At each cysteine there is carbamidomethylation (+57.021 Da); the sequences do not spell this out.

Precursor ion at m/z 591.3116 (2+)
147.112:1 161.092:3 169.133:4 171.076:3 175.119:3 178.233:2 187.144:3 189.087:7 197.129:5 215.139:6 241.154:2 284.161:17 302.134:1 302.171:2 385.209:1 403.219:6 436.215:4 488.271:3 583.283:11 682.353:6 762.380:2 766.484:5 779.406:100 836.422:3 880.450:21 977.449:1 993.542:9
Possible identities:
  STLTPVFSSSR | very high
Modifications: none | Chemical formula: C51H84N14O18 | Error: -0.1 ppm | Matched intensity: 94% | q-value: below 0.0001
What each peak is:
- y1, 175.119
- y4, 436.215
- y5, 583.283
- y6, 682.353
- y7, 779.406
- y8, 880.450
- y9, 993.542
- b2, 189.087
- b3, 302.171
- b4, 403.219
- y7-NH3, 762.380
- y9-H2O++, 488.271
- b2-H2O, 171.076
- b3-H2O, 284.161
- b4-H2O, 385.209
- a2, 161.092
- internal-PV-CO, 169.133
- internal-TL-CO, 187.144
- internal-PV, 197.129
- internal-TL, 215.139

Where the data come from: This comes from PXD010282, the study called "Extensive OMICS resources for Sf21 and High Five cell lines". Species listed for the study: Spodoptera frugiperda and Trichoplusia ni. The sample: strain: High Five; material: cells; extract: tryptic peptides, high pH reversed-phase prefractionated; method: MaxQuant Andromeda peak list, HCD FTMS. For digestion, trypsin was used. Processing: isotope clusters collapsed and converted to charge 1; other peaks left as measured.